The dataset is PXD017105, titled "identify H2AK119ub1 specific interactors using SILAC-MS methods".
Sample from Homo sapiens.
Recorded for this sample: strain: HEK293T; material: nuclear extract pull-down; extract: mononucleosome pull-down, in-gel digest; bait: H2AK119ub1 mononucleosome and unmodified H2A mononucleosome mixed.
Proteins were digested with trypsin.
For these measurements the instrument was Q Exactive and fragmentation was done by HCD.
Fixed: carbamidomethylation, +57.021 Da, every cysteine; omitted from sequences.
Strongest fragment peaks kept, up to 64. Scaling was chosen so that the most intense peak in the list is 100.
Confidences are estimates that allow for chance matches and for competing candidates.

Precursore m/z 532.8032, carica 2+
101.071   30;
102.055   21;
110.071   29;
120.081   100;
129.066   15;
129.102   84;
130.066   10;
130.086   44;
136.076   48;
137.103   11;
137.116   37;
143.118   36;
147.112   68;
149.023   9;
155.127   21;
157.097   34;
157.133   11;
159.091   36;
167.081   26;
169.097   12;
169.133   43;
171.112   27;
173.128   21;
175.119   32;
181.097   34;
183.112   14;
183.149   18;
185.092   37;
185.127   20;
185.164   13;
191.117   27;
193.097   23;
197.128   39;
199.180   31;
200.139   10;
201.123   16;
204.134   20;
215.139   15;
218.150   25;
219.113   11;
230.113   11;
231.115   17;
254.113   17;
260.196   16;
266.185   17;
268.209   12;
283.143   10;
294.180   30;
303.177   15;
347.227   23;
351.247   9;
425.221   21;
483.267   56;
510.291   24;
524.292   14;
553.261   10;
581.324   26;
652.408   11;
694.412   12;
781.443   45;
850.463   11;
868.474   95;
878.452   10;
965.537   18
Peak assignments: 868.474 (y8), 129.102 (y1-H2O), 147.112 (y1), 483.267 (y9++), 136.076 (Y immonium), 781.443 (y7), 130.086 (y1-NH3), 169.133 (a2), 197.128 (b2), 581.324 (y5), 510.291 (y4), 347.227 (y3), 260.196 (y2), 524.292 (prec-NH3++), 694.412 (y6), 850.463 (y8-H2O)
Candidates, best first:
#1 VPSSLAYSLK (99%)
Mods: none | Elemental formula: C49H81N11O15 | Calculated monoisotopic mass: 1063.5914 Da | Share of listed intensity explained: 38% | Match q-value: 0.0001 | Protein's organism: Homo sapiens | Residues whose order the peaks leave open: none